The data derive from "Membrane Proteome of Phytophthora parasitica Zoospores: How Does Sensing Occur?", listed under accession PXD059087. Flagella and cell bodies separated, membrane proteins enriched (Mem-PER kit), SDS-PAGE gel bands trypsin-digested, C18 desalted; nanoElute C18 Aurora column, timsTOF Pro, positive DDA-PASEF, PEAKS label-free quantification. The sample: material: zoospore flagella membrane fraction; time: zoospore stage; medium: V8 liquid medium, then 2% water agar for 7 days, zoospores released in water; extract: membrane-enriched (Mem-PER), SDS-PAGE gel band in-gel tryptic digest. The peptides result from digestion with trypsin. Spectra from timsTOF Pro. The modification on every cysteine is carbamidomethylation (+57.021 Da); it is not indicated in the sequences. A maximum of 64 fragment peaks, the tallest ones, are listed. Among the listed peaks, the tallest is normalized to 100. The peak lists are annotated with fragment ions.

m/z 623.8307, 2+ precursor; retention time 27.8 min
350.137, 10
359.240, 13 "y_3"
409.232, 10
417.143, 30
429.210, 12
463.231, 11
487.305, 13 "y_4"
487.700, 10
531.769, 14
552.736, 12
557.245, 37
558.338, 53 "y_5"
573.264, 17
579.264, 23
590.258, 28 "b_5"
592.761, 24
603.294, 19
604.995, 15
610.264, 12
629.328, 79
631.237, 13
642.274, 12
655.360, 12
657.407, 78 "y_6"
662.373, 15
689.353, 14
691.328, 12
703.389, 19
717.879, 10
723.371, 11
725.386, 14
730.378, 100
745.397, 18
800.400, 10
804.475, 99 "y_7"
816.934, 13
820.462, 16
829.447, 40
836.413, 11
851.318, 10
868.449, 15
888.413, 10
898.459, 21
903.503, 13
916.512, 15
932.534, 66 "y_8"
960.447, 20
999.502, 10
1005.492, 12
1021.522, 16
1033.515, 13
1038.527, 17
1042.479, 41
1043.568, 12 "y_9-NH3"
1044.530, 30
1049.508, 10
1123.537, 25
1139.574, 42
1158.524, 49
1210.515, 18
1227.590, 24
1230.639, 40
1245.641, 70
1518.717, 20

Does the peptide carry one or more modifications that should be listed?
No modification to report.

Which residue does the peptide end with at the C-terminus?
R, that is, arginine.

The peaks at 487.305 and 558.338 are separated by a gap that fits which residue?
Gap 71.033: alanine (A), residue mass 71.037.

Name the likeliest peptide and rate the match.
1) DAQQFVAQAIR, confident
Likely interfering peptide: DDWVTPIDER (2+), giving b_3 (417.143), y_5 (629.328), y_6 (730.378), y_7 (829.447)